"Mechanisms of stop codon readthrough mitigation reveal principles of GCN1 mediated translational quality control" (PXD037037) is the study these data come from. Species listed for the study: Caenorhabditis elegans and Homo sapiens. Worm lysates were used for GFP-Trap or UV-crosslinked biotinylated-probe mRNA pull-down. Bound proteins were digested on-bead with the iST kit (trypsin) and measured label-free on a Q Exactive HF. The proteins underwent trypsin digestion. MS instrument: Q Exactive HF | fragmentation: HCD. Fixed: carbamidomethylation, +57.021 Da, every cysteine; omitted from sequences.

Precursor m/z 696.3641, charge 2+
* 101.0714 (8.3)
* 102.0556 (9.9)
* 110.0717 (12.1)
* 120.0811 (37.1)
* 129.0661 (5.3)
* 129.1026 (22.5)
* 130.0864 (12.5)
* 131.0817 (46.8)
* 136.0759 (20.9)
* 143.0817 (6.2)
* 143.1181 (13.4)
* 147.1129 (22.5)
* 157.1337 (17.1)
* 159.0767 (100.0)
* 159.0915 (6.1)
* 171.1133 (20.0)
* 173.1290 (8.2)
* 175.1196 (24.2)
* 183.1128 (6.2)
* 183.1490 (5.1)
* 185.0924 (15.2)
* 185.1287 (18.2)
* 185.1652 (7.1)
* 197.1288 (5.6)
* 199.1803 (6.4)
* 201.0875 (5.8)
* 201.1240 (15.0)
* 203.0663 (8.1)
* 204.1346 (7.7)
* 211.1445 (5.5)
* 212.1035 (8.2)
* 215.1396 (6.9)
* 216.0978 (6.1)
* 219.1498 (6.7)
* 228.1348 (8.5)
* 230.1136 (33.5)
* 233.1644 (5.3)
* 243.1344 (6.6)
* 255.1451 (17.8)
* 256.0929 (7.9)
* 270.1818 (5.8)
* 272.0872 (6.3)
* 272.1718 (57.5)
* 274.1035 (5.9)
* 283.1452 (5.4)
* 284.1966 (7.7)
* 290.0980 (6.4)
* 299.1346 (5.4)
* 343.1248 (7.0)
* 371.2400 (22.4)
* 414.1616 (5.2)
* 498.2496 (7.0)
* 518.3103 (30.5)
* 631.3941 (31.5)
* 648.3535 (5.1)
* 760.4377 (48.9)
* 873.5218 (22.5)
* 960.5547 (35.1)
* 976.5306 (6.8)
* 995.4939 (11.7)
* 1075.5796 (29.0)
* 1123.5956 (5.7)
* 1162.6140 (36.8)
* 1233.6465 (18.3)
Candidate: SAASDSIELFVPR
Probability correct: 0.99
Competing matches: none found
PTMs: none
Bond coverage: 11 of 12
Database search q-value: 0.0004
Source protein: AB hydrolase-1 domain-containing protein (abhd-3.1, Q9U1Z6)
Residues: 221-233
Taxon: Caenorhabditis elegans
Peptide ends: one end was not made by the enzyme
Peaks accounted for:
175.1196 → y1
272.1718 → y2
371.2400 → y3
518.3103 → y4
631.3941 → y5
760.4377 → y6
873.5218 → y7
960.5547 → y8
1075.5796 → y9
1162.6140 → y10
1233.6465 → y11
159.0767 → b2
230.1136 → b3
255.1451 → y2-NH3
212.1035 → b3-H2O
299.1346 → b4-H2O
414.1616 → b5-H2O
131.0817 → a2
143.0817 → int. AA
173.1290 → int. SI-CO
183.1128 → int. SI-H2O
197.1288 → int. VP
201.1240 → int. SI
203.0663 → int. SD
215.1396 → int. IE-CO
243.1344 → int. IE
256.0929 → int. ASD-H2O
272.0872 → int. SDS-H2O
274.1035 → int. ASD
290.0980 → int. SDS
102.0556 → Imm-E
120.0811 → Imm-F